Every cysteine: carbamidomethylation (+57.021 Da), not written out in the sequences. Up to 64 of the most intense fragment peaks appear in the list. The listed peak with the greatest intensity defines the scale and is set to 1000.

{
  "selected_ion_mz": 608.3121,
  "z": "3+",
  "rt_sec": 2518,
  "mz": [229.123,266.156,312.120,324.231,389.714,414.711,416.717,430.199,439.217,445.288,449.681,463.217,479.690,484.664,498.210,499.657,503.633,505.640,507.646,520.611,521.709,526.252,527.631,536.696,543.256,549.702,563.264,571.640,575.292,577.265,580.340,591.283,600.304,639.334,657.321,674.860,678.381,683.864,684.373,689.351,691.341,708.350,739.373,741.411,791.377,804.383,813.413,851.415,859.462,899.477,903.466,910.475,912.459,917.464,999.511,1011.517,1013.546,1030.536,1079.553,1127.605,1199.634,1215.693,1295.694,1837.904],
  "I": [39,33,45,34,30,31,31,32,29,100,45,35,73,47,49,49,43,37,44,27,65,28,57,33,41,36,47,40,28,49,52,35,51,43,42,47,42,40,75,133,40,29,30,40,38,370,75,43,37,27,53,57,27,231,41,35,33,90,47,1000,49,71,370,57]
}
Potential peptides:
1. VVEEAPAPLIDEDARAK (highly likely, 90%)
Modifications: none; Elemental formula: C79H131N21O28; Calculated monoisotopic mass: 1821.9472 Da; Precursor error: -18.0 ppm; Intensity explained: 53%; Bond coverage: 8 of 16; Stretches of unproven order: V1-E4, P6-A7, E12-D13, A14-K17
Peak annotations:
- 445.29: y4
- 689.35: y6
- 804.38: y7
- 917.46: y8
- 1030.54: y9
- 1127.61: y10
- 1295.69: y12
- 683.86: y13++
- 639.33: y12-H2O++
- 674.86: y13-H2O++
- 739.37: y14-H2O++
- 439.22: b4-H2O

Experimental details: The digesting enzyme was trypsin. Spectrometer: timsTOF Pro.